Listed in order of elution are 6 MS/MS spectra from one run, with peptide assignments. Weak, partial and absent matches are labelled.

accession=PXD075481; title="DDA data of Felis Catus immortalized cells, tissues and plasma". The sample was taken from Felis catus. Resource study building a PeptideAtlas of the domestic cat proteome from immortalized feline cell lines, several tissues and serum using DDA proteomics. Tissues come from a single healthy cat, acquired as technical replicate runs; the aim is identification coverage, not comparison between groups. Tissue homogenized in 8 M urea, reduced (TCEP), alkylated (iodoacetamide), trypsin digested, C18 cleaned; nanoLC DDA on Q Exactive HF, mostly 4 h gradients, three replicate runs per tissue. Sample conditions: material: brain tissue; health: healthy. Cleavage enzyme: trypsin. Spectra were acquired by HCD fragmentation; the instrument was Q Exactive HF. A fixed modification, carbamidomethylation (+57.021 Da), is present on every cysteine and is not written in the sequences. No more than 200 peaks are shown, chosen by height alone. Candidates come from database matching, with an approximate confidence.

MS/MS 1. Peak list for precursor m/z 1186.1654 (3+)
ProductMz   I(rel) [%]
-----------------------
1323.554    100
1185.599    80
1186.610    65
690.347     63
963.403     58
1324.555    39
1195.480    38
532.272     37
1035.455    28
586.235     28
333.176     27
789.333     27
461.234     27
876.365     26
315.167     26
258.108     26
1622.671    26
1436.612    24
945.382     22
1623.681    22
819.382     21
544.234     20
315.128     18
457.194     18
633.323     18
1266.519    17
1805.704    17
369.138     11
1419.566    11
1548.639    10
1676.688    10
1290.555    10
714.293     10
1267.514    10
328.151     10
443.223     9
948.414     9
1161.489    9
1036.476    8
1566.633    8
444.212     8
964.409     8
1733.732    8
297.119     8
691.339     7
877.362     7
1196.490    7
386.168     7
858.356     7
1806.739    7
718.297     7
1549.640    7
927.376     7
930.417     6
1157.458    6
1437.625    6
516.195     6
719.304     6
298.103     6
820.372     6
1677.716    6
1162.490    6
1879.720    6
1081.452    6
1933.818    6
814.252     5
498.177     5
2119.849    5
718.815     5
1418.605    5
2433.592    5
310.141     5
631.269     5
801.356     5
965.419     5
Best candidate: KEGGGDSSASSPTEEEQEQGEIGACSEEGTAQEGK via the M+1 peak, 98%
Elemental formula: C138H219N41O67S
Monoisotopic mass: 3554.4711 Da
Organism: Felis catus
Stretches of unproven order: K1-G3, G4-D6, P12-T13, G20-E21, E33-K35
Ions assigned:
internal EQ	258.108
internal EQG-H2O	297.119
internal PTE-H2O	310.141
internal EQG	315.128
b3	315.167
internal PTE	328.151
y3	333.176
b9-H2O^2	386.168
y4-H2O	443.223
y4-NH3	444.212
internal PTEE	457.194
y4	461.234
internal EEEQ	516.195
y5	532.272
b6	544.234
internal PTEEE	586.235
b7	631.269
y6	633.323
y7	690.347
internal PTEEEQ	714.293
b8	718.297
y14^2	718.815
b8 M+1	719.304
b9	789.333
y8-H2O	801.356
y8	819.382
b10-H2O	858.356
b10	876.365
b10 M+1	877.362
y9-H2O	930.417
b11-H2O	945.382
y9	948.414
b11	963.403
b11 M+1	964.409
b11 M+2	965.419
y10	1035.455
b13	1161.489
b13 M+1	1162.490
y11	1195.480
y11 M+1	1196.490
y12	1266.519
y12 M+1	1267.514
b14	1290.555
y13	1323.554
y13 M+1	1324.555
y14-H2O	1418.605
b15	1419.566
y14	1436.612
y14 M+1	1437.625
b16	1548.639
b16 M+1	1549.640
y16	1622.671
y16 M+1	1623.681
b17	1676.688
y17-NH3	1733.732
b18	1805.704
b19	1933.818
b21	2119.849

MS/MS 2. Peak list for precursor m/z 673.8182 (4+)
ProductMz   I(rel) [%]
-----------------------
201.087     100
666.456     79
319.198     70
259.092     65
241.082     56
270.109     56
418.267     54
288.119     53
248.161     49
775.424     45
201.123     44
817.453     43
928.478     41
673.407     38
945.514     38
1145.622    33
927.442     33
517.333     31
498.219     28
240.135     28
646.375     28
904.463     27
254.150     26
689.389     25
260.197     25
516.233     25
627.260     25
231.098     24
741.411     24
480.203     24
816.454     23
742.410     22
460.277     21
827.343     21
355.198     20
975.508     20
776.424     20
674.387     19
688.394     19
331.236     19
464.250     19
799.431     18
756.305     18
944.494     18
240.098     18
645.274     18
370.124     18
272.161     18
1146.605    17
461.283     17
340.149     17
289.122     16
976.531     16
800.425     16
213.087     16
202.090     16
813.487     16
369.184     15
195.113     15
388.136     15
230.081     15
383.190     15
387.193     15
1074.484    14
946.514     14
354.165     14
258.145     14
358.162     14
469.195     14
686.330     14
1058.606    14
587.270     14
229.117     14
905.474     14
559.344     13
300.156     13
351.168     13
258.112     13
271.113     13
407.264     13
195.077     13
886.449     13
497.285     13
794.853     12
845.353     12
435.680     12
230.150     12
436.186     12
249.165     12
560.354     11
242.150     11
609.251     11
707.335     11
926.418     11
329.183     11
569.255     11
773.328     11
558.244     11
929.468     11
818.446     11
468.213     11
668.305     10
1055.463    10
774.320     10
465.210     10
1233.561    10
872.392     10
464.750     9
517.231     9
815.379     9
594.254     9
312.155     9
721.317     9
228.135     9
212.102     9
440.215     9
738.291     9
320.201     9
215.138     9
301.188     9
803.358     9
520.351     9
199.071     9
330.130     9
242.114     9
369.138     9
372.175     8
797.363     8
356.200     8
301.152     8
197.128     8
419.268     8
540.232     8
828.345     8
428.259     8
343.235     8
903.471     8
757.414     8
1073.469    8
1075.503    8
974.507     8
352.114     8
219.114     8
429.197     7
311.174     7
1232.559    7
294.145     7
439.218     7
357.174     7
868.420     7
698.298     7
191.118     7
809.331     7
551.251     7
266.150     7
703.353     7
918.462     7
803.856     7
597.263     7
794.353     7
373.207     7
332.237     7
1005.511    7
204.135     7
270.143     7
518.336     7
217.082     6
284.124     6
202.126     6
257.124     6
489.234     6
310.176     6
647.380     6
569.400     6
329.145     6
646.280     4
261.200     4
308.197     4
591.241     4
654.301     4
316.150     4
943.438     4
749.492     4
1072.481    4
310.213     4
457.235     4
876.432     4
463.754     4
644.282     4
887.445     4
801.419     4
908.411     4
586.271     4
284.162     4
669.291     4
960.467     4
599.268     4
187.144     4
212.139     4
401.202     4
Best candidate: EEKEEEAVEKEEEQAEEEVVATK via the M+1 peak, 95%
Elemental formula: C111H179N27O50
Monoisotopic mass: 2690.2294 Da
Organism: Felis catus
Stretches of unproven order: V8-E9, K10-E13, T22-K23
Ions assigned:
y4-NH3^2	201.123
y2-H2O	230.150
a2	231.098
b2-H2O	241.082
y2	248.161
y2 M+1	249.165
internal VAT-H2O	254.150
b2	259.092
internal VAT	272.161
internal EAV	300.156
y3-H2O	301.188
y3	319.198
y3 M+1	320.201
internal EQA	329.145
internal EEA	330.130
internal EEV-H2O	340.149
internal EEV	358.162
b3-H2O	369.184
internal EEE-H2O	370.124
b3	387.193
internal EEE	388.136
y4	418.267
y4 M+1	419.268
internal EEAV	429.197
b4-H2O	498.219
b4	516.233
y5	517.333
y5 M+1	518.336
b5-H2O	627.260
b5	645.274
b5 M+1	646.280
y6	646.375
y6 M+1	647.380
b12-H2O^2	721.317
b6-H2O	756.305
y7-H2O	757.414
b6	774.320
y7	775.424
y7 M+1	776.424
b13^2	794.853
b21^3	815.379
b7-H2O	827.343
b7-H2O M+1	828.345
b7	845.353
y8-H2O	886.449
y8-H2O M+1	887.445
y8	904.463
y8 M+1	905.474
b8-H2O	926.418
y9	975.508
b9-H2O	1055.463
b9	1073.469

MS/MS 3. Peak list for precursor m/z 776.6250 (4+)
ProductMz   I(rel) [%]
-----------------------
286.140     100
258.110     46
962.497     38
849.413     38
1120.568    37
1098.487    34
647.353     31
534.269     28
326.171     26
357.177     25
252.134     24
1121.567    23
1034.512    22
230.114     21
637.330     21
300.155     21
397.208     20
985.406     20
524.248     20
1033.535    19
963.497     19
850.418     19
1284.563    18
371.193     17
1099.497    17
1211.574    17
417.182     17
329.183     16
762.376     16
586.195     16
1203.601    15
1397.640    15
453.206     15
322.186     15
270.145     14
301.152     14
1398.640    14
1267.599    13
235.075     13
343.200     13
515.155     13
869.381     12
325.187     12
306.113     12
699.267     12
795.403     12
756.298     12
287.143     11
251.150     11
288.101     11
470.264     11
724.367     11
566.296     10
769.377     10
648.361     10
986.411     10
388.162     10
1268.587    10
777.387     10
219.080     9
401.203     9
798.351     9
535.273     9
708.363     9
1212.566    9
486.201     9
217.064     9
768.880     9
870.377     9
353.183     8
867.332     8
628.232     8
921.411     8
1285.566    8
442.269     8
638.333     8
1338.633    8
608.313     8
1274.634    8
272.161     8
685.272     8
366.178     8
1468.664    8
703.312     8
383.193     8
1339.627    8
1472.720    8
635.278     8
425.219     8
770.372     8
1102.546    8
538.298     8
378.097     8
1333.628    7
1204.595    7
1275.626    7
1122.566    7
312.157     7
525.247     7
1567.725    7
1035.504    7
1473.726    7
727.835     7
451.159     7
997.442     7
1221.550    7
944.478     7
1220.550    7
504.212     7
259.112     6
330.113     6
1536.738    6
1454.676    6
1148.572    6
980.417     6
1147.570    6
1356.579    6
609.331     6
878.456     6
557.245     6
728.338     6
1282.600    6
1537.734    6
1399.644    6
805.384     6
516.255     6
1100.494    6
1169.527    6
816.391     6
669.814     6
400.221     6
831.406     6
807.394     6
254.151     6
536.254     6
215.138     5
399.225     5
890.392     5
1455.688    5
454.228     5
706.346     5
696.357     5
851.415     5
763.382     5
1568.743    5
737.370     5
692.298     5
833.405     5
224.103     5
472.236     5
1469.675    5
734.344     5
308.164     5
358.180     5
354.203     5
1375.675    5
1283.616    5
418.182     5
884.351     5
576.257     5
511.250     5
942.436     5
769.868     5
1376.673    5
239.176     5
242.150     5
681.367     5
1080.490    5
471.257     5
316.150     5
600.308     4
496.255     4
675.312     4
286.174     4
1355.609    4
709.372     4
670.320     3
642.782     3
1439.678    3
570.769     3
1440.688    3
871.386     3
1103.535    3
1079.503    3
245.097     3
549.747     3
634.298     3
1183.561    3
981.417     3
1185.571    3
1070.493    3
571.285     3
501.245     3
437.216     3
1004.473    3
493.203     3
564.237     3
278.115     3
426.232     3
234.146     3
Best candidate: VADALTQAVAHMDDLPTAM[Dioxidation]SALSDLH[Oxidation]AYK, 40% / none of these, 60%
Ions assigned:
internal AVA	242.150
internal PTA-H2O	252.134
internal SAL-H2O	254.151
internal ADA	258.110
internal ADA M+1	259.112
internal PTA	270.145
internal SAL	272.161
b3	286.140
b3 M+1	287.143
internal DAL	300.155
internal TQA	301.152
internal LSD	316.150
internal LTQ-H2O	325.187
internal DLP	326.171
a4	329.183
internal LTQ	343.200
b4	357.177
b4 M+1	358.180
internal ADAL	371.193
internal H[Oxidation]AY	388.162
internal TQAV	400.221
internal DALT	401.203
a5	442.269
b5	470.264
internal LH[Oxidation]AY	501.245
y4-H2O	516.255
y4	534.269
y4 M+1	535.273
y5	647.353
y5 M+1	648.361
y6	762.376
y6 M+1	763.382
b16-NH3^2	816.391
y7-H2O	831.406
y7	849.413
y7 M+1	850.418
y7 M+2	851.415
y8-H2O	944.478
y8	962.497
y8 M+1	963.497
y9	1033.535
y10-H2O	1102.546
y10-NH3	1103.535
y10	1120.568
y10 M+1	1121.567
y10 M+2	1122.566
b24-NH3^2	1220.550

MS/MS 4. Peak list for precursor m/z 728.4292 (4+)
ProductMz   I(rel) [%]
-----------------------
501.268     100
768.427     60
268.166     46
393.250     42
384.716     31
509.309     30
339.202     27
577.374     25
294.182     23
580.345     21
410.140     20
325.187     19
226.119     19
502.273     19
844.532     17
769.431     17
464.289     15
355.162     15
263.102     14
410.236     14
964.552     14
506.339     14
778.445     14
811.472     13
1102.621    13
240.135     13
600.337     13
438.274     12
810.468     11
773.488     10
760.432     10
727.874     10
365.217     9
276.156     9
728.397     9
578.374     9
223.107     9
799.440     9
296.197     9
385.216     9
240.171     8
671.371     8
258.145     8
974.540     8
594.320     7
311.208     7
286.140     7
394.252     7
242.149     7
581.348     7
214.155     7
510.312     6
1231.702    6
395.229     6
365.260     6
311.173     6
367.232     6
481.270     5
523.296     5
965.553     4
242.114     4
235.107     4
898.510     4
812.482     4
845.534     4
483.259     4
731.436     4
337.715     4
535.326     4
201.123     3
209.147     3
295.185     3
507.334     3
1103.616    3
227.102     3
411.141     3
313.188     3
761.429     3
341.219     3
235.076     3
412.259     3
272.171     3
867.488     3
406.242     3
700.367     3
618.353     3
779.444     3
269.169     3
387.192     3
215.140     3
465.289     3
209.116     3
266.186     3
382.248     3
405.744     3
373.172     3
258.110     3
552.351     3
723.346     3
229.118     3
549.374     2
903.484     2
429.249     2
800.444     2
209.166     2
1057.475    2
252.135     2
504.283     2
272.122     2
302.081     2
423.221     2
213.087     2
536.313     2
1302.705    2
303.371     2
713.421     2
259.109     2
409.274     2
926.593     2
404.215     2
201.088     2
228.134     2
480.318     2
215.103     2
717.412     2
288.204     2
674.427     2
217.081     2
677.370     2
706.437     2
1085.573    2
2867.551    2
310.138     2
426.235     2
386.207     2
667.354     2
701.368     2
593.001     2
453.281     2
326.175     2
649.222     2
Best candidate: APAVAVAPTPVQPPVVIAPVAPVPAVPQEK via the M+1 peak, 98%
Elemental formula: C137H225N33O36
Monoisotopic mass: 2908.6790 Da
Organism: Felis catus
Stretches of unproven order: A1-A3, P8-T9, P10-Q12, P13-A18, P19-A21, E29-K30
Ions assigned:
internal QP	226.119
internal VQ	228.134
b3	240.135
internal AVA	242.149
internal QE	258.110
y2-H2O	258.145
internal PAV	268.166
internal PAV M+1	269.169
y2	276.156
internal PPV	294.182
internal PPV M+1	295.185
internal PVV	296.197
a4	311.208
internal PVQ	325.187
b4	339.202
internal AVAV	341.219
internal PQE	355.162
internal PVAP	365.217
internal VAPV	367.232
a5	382.248
y7^2	384.716
y7^2 M+1	385.216
y3-H2O	386.207
y3-NH3	387.192
internal PPVV	393.250
internal PPVV M+1	394.252
internal PTPV	395.229
y3	404.215
b5	410.236
internal TPVQ	426.235
internal PAVAV	438.274
internal PVAPV	464.289
internal PVAPV M+1	465.289
internal PVVIA	480.318
y4-H2O	483.259
y4	501.268
y4 M+1	502.273
b6	509.309
b6 M+1	510.312
a7	552.351
internal PPVVIA	577.374
internal PPVVIA M+1	578.374
b7	580.345
b7 M+1	581.348
y5	600.337
y6	671.371
b9-H2O	760.432
b9-H2O M+1	761.429
y7	768.427
y7 M+1	769.431
b9	778.445
b9 M+1	779.444
y8	867.488
y9	964.552
y9 M+1	965.553
b12	1102.621
b12 M+1	1103.616
y12	1231.702

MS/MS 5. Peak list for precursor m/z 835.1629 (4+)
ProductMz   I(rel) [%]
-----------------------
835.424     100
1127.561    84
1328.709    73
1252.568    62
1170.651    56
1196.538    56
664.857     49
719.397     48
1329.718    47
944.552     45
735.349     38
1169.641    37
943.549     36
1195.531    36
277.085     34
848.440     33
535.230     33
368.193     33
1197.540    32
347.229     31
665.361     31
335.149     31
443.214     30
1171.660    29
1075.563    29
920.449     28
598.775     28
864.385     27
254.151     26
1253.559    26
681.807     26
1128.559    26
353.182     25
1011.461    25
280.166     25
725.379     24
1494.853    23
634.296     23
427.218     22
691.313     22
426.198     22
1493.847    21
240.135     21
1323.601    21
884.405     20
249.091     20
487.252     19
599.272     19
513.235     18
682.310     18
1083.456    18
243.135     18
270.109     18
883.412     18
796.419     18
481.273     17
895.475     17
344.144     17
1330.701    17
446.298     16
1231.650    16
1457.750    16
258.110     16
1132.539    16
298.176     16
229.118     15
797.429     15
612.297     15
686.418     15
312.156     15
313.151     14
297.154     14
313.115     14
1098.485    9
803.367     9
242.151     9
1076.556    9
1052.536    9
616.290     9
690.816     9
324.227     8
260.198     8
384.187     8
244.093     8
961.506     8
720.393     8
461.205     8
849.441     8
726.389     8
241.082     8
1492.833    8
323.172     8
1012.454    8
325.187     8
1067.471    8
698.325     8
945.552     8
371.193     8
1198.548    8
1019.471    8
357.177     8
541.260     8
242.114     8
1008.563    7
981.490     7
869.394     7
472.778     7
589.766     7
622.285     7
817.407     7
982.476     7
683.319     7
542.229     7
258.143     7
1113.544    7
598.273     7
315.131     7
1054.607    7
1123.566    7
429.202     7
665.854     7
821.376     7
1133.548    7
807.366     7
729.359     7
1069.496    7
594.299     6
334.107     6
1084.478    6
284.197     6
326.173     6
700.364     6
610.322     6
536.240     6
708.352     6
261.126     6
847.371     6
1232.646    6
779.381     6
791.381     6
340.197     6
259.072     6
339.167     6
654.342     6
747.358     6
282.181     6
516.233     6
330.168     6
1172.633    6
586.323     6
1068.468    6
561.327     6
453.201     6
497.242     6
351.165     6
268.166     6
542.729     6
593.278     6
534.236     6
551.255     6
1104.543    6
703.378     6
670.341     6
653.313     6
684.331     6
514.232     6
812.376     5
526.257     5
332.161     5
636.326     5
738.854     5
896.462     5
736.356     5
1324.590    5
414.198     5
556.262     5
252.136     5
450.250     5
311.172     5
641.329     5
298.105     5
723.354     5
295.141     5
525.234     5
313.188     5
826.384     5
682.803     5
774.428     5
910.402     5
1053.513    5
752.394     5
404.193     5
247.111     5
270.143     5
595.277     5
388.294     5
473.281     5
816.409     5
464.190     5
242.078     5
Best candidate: M[Oxidation]EGGGAEVHAQLPSLEGGLSAPGVNLEGTDVSLK via the M+2 peak, 90%
Elemental formula: C141H231N39O52S
Monoisotopic mass: 3334.6351 Da
Organism: Felis catus
Stretches of unproven order: M1-E2, G4-Q11, P13-S14, E16-A21, G23-V24, N25-L26, G28-T29, L33-K34
Ions assigned:
internal GLS-H2O	240.135
internal EGG	244.093
a2	249.091
internal PGV	254.151
internal GAE	258.110
internal GLS	258.143
b2-H2O	259.072
y2	260.198
b3-CH4SO	270.109
b2	277.085
internal LPS-H2O	280.166
internal LPS	298.176
internal SLE-H2O	312.156
internal SAPG	313.151
internal AQL	313.188
internal GGAE	315.131
y6-NH3^2	323.172
internal APGV	325.187
internal SLE	330.168
b3	334.107
internal NLE-H2O	339.167
y3	347.229
internal NLE	357.177
internal PGVN	368.193
internal NLEG	414.198
internal PSLE	427.218
y4	446.298
internal HAQL	450.250
internal PSLEGG	541.260
b11^2	542.229
b11^2 M+1	542.729
y5	561.327
b12-H2O^2	589.766
b12^2	598.775
b12^2 M+1	599.272
internal PGVNLE	610.322
y13^2	664.857
y13^2 M+1	665.361
b14-H2O^2	681.807
b14-H2O^2 M+1	682.310
b14^2	690.816
b14^2 M+1	691.313
y7	719.397
b15^2	747.358
b16-NH3^2	803.367
y8	848.440
y8 M+1	849.441
y10	1075.563
b11	1083.456
b12-CH4SO	1132.539
b12-CH4SO M+1	1133.548
b12	1196.538
b12 M+1	1197.540
b12 M+2	1198.548
y12	1231.650
y12 M+1	1232.646
y13	1328.709
y13 M+1	1329.718

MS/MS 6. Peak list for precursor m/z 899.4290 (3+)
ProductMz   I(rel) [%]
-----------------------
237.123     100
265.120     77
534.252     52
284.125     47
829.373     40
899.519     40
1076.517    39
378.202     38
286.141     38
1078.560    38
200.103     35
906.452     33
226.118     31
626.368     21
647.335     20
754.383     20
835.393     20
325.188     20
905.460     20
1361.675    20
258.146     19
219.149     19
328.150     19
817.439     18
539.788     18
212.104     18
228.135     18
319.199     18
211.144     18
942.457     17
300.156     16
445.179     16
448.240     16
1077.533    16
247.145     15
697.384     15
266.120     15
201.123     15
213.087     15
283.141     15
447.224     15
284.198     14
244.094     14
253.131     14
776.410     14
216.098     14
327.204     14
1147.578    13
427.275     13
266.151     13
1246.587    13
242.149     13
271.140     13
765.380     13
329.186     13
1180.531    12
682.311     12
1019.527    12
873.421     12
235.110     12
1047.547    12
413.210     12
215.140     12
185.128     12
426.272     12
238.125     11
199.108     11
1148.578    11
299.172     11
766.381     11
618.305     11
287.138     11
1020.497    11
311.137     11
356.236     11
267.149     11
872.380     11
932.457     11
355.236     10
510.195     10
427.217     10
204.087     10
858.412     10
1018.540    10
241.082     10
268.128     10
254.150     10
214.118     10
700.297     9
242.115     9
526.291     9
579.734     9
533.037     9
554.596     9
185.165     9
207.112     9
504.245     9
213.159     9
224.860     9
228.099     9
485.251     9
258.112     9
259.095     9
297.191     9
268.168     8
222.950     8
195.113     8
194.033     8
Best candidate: FVSSSSGGYGSSFAGGLAGSDGLLSGNEK via the M+1 peak, 90%
Elemental formula: C115H175N31O44
Monoisotopic mass: 2694.2409 Da
Organism: Felis catus
Stretches of unproven order: F1-V2, S3-Y9, G10-L17, G19-S20, G22-L23, G26-K29
Ions assigned:
a2	219.149
b2	247.145
y2-H2O	258.146
y4	447.224
y5	534.252
y6	647.335
y8	817.439
b9	872.380
y9	932.457
y11	1076.517
y12	1147.578
y12 M+1	1148.578